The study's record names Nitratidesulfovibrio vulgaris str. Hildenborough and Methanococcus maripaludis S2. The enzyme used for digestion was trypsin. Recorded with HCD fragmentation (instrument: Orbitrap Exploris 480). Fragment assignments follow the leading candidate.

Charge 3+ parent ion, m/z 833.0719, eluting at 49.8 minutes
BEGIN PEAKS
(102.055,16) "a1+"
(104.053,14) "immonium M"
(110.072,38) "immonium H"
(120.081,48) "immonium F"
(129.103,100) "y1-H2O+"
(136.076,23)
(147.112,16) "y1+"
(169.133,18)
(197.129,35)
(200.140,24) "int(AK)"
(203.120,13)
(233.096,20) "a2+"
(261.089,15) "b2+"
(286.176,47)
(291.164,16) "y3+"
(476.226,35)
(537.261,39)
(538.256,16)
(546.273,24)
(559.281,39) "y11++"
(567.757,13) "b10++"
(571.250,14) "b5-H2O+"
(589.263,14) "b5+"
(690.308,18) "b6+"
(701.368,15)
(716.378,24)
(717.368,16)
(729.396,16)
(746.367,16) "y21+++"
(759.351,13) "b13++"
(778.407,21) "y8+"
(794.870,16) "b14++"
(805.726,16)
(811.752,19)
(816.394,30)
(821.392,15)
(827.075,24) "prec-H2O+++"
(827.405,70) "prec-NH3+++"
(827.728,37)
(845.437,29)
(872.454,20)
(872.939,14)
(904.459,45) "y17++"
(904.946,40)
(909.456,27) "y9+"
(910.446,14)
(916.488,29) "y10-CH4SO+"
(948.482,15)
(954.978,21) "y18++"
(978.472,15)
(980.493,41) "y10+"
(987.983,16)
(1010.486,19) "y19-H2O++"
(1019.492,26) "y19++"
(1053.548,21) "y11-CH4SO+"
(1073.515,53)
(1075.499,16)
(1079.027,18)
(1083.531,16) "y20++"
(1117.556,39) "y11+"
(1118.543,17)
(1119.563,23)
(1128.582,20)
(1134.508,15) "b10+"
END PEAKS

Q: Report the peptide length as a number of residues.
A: A total of 23 residues.

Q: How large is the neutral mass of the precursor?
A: Computed: 2496.194 Da. Method: (m/z − 1.00728) × 3.

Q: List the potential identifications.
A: EMAKETPFAEFVHAMLM(+15.99)GGLGSK (0.98)